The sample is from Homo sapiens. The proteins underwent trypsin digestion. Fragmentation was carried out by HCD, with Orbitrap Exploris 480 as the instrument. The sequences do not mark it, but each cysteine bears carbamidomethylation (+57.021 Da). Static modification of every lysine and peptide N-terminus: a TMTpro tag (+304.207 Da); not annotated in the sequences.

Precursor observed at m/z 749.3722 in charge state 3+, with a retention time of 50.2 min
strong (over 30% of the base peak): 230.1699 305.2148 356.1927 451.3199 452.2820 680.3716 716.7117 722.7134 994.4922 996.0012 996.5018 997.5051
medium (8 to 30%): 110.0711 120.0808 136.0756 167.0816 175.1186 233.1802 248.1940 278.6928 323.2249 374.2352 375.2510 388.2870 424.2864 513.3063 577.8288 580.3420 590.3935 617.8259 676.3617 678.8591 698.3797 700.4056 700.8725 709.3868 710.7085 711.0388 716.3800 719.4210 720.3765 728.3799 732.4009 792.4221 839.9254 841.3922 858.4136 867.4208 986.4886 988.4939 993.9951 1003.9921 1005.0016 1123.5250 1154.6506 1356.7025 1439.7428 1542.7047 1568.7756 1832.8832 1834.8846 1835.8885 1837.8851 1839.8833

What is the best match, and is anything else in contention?
FQET(+79.97)SDEFEAARK 95%

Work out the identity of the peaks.
ion	m/z
imm F	120.0808
intact tag	305.2148
y4++	375.2510
a1+	424.2864
y1+	451.3199
b1+	452.2820
y6++	513.3063
y7++	577.8288
b2+	580.3420
y2-NH3+	590.3935
y9++	678.8591
b3+	709.3868
prec-H3PO4+++	716.7117
y10-H3PO4++	720.3765
b4-H3PO4+	792.4221
b7-H3PO4+	1123.5250
y7+	1154.6506
y9+	1356.7025
y10-H3PO4+	1439.7428
y11-H3PO4+	1568.7756

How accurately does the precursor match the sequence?
Against the calculated m/z of 749.3711, the error is +1.5 ppm.